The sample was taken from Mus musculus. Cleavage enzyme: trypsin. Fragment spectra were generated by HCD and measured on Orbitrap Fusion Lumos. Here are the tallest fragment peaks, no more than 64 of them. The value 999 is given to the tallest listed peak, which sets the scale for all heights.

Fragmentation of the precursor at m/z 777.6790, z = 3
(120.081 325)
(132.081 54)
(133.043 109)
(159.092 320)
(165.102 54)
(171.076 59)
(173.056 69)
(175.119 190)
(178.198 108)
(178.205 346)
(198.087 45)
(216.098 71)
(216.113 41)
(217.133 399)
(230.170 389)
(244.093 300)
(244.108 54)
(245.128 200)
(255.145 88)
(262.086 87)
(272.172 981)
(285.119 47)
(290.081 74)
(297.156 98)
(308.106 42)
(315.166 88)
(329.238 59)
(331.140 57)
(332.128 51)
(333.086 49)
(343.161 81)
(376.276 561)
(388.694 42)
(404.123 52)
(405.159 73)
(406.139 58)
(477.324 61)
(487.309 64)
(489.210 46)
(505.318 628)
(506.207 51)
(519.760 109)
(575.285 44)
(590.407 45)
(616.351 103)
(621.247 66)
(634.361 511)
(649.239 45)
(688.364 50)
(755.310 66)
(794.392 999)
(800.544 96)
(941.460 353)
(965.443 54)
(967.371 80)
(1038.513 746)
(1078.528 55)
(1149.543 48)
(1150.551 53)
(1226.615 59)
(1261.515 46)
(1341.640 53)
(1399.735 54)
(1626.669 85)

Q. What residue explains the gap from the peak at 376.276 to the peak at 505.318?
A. A gap of 129.042 fits glutamate (E), residue mass 129.043.

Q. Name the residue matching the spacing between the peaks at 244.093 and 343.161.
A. Taking the difference yields 99.068, in agreement with valine (V), residue mass 99.068.

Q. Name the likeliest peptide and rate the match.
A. {"GDAVC(+57.02)TGSGWSSQPFC(+57.02)EEK(+229.16)": 0.99}

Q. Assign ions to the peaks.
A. 376.276 (y1) | 505.318 (y2) | 634.361 (y3) | 794.392 (y4) | 941.460 (y5) | 1038.513 (y6) | 519.760 (y6(2+)) | 173.056 (b2) | 244.093 (b3) | 343.161 (b4) | 487.309 (y2-H2O) | 616.351 (y3-H2O) | 388.694 (y4-H2O(2+)) | 1149.543 (y7-NH3) | 216.098 (a3) | 315.166 (a4) | 216.113 (int GW-CO) | 217.133 (int PF-CO) | 244.108 (int GW) | 245.128 (int PF) | 262.086 (int C(+57.02)T) | 290.081 (int C(+57.02)E) | 308.106 (int FC(+57.02)) | 331.140 (int SGW) | 405.159 (int PFC(+57.02)) | 406.139 (int C(+57.02)TGS) | 489.210 (int WSSQ) | 120.081 (immonium F) | 133.043 (immonium C(cam)) | 159.092 (immonium W) | 230.170 (whole tag) | 1150.551 (y7-NH3 M+1)

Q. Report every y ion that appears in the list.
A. y1, y2, y3, y4, y5 and y6.

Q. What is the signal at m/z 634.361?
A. The ion y3 gives the peak at m/z 634.361; it corresponds to the last 3 residues (EEK), charge 1+.

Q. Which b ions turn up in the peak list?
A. b2, b3 and b4.

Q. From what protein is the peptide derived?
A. Complement factor H (Cfh, P06909), residues 247 to 265.